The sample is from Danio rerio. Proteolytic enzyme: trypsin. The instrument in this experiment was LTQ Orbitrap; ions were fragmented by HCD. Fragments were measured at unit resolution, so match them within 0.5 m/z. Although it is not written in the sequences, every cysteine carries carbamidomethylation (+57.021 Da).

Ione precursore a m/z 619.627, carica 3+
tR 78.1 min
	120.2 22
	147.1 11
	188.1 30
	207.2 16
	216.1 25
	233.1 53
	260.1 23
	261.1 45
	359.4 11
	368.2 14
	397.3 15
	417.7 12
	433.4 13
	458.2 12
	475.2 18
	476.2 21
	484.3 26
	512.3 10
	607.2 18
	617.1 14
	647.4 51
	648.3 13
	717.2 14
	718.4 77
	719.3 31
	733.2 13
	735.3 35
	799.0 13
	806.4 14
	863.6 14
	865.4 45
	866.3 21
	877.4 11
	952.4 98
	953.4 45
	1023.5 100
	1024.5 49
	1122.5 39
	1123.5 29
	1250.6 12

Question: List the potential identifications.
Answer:
1. METNMQVASFAYSHIK [confident, 99%]

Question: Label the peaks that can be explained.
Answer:
120.2	F immonium
147.1	y1
233.1	a2
260.1	y2
261.1	b2
368.2	b6²⁺
397.3	y3
417.7	y11³⁺ or b7²⁺
433.4	y7²⁺
458.2	b4-H2O
476.2	b4
484.3	y4
512.3	y9²⁺
607.2	b5
647.4	y5
648.3	y5 iso1
717.2	b6-H2O
718.4	y6
719.3	y6 iso1
735.3	b6
799.0	y14²⁺
806.4	a7
863.6	y15²⁺
865.4	y7
866.3	y7 iso1
952.4	y8
953.4	y8 iso1
1023.5	y9
1024.5	y9 iso1
1122.5	y10
1123.5	y10 iso1
1250.6	y11

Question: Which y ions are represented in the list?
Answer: y1, y2, y3, y4, y5, y6, y7, y8, y9, y10, y11, y14 and y15.

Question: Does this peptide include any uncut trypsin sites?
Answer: No.